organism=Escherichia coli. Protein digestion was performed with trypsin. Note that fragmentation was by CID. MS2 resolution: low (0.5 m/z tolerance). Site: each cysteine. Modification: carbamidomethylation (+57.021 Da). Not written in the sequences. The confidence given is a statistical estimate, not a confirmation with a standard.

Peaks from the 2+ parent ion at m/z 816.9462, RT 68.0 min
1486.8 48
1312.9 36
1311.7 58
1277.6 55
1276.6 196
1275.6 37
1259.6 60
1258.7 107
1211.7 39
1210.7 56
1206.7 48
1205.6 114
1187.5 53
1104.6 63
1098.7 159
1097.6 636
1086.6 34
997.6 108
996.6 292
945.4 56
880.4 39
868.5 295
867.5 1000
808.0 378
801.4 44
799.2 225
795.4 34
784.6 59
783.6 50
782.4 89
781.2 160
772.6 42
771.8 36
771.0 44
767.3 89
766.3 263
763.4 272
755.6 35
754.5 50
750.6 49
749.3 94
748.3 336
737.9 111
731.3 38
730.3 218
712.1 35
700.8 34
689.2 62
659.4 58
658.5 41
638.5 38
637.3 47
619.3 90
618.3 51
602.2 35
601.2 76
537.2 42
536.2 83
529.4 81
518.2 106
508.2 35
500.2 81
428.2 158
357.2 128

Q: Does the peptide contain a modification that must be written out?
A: No, there is none to report.

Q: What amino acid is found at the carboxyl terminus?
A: K, lysine.

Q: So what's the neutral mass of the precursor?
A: Subtract 1.00728 from the m/z and multiply the result by 2: 1631.878 Da.

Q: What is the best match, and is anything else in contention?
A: ASYTLTEPQLTAPLK, probability 99%

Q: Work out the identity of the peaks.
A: y3 = 357.2, y4 = 428.2, y5 = 529.4, y8 = 867.5, y9 = 996.6, y10 = 1097.6, y11 = 1210.7, y12 = 1311.7, y13^2 = 737.9, b5 = 536.2, b6 = 637.3, b7 = 766.3, b10 = 1104.6, b11 = 1205.6, b12 = 1276.6, b14 = 1486.8, b5-H2O = 518.2, b6-H2O = 619.3, b7-H2O = 748.3, b10-H2O = 1086.6, b11-H2O = 1187.5, b12-H2O = 1258.7, a5 = 508.2, prec-H2O^2 = 808.0, b7-H2O iso1 = 749.3, b7 iso1 = 767.3, y8 iso1 = 868.5, y9 iso1 = 997.6, y10 iso1 = 1098.7, b11 iso1 = 1206.7, y11 iso1 = 1211.7, b12 iso1 = 1277.6

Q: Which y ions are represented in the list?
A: y3, y4, y5, y8, y9, y10, y11, y12 and y13.

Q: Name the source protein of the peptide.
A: D-alanyl-D-alanine carboxypeptidase DacC (dacC, P08506), residues 332 to 346.